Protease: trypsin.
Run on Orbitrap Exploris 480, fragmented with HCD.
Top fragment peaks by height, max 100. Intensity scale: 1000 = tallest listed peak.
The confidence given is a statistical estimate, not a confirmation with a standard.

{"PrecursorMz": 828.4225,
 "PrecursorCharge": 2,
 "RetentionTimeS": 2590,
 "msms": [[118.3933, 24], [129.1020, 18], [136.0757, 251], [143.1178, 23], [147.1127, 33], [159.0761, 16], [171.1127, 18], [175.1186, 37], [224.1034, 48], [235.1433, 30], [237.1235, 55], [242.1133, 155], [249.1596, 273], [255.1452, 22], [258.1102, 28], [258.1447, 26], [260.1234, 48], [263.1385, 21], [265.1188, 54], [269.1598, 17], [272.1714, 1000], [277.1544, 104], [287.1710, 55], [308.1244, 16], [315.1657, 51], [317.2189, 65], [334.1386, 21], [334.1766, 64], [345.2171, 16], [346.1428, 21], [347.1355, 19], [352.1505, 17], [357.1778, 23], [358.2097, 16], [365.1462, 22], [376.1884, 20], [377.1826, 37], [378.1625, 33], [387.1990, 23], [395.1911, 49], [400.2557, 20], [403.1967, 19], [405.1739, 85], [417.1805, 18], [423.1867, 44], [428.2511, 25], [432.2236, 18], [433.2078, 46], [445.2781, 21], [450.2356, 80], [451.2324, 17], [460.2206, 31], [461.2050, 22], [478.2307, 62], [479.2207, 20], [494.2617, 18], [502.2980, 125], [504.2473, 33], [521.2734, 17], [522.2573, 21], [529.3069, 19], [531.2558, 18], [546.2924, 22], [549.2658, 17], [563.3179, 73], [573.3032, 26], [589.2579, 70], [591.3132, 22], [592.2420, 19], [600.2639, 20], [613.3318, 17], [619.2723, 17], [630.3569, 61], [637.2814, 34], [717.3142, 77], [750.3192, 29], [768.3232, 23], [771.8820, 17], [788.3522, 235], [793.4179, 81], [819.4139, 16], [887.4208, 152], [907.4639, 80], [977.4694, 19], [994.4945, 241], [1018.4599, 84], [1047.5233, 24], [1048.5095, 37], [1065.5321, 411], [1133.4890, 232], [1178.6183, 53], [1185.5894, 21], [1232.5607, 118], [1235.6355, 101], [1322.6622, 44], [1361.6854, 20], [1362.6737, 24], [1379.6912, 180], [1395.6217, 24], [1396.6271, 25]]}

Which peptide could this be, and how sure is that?
LYGSGIASNYQGQGLK - almost certain, 99%

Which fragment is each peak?
147.1127,y1 +K
317.2189,y3 +GL
445.2781,y4 +Q
502.2980,y5 +G
630.3569,y6 +Q
793.4179,y7 +Y
907.4639,y8 +N
994.4945,y9 +S
1065.5321,y10 +A
1178.6183,y11 +I
1235.6355,y12 +G
1322.6622,y13 +S
1379.6912,y14 +G
771.8820,y15 2+ +Y
277.1544,b2 +LY
334.1766,b3 +G
478.2307,b5 +SG
591.3132,b6 +I
129.1020,y1-H2O
428.2511,y4-NH3
613.3318,y6-NH3
977.4694,y9-NH3
1047.5233,y10-H2O
1048.5095,y10-NH3
1361.6854,y14-H2O
1362.6737,y14-NH3
403.1967,b4-H2O
460.2206,b5-H2O
573.3032,b6-H2O
249.1596,a2
450.2356,a5
563.3179,a6
819.4139,parent-H2O 2+
143.1178,int. GI-CO
171.1127,int. GI
258.1447,int. SGI
308.1244,int. YGS
315.1657,int. GSGI
347.1355,int. SNY-H2O
365.1462,int. SNY
136.0757,immonium Y
Probable second peptide in the scan: ASTYVDMVAQSDDPR, 2+, precursor 827.87. Ions: b2 159.0761, y1 175.1186, b3 260.1234, y2 272.1714, y3 387.1990, b4 423.1867, b5 522.2573, y5 589.2579, b6 637.2814, y6 717.3142, b7 768.3232, y7 788.3522, y8 887.4208, y9 1018.4599, y10 1133.4890, y11 1232.5607, y12 1395.6217